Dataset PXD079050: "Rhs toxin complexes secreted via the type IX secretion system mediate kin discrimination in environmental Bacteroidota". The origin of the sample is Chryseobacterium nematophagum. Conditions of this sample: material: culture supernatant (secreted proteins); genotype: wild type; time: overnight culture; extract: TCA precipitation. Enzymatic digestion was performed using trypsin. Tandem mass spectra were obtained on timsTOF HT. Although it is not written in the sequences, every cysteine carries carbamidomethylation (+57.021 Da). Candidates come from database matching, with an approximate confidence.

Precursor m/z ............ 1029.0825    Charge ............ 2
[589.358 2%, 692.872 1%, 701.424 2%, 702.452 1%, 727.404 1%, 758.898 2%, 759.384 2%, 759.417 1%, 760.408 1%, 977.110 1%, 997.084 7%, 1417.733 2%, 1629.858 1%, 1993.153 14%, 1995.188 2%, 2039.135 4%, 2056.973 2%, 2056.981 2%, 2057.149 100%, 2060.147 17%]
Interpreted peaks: 758.90: b14++; 997.08: parent-CH4SO++; 1417.73: b13+; 1629.86: b15+; 2057.15: parent+
Potential peptides: {"HGPIALIDENM[Oxidation]PIVIIAPK": "60%"}